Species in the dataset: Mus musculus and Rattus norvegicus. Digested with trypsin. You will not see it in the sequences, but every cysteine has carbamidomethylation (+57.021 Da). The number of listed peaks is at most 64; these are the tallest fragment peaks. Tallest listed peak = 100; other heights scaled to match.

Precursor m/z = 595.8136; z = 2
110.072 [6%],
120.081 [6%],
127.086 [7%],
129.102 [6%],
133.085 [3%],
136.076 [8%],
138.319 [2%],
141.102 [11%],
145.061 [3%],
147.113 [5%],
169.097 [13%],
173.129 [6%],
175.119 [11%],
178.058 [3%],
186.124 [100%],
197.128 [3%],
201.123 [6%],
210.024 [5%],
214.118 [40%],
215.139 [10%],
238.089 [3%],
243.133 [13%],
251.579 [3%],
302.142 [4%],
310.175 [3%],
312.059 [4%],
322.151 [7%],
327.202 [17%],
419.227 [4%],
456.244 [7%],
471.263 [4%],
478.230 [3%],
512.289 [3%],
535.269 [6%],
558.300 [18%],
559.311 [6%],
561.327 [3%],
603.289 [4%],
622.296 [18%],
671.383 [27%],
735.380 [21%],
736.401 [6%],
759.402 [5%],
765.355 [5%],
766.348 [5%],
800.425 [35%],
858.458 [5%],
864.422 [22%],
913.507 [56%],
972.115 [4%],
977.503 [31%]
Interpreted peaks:
ion	m/z
internal-LS-CO	173.129
y1	175.119
a2	186.124
internal-LS	201.123
b2	214.118
internal-LE-CO	215.139
internal-LE	243.133
b3-NH3	310.175
y2	322.151
b3	327.202
b4	456.244
y4-CH4SO	471.263
y4	535.269
y5-CH4SO	558.300
y5	622.296
y6-CH4SO	671.383
y6	735.380
y7-CH4SO	800.425
y7	864.422
y8-CH4SO	913.507
y8	977.503
Assignment: NVLELSNVM[+15.9949]R (0.99)
Modified residues: oxidation on M9 | Chemical formula: C49H87N15O17S | Theoretical neutral mass: 1189.6125 Da | Mass error: +0.1 ppm | Matched intensity: 76% | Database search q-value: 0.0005 | Precursor neutral mass: 1189.613 Da | Order taken from the database: N1-V2, N7-V8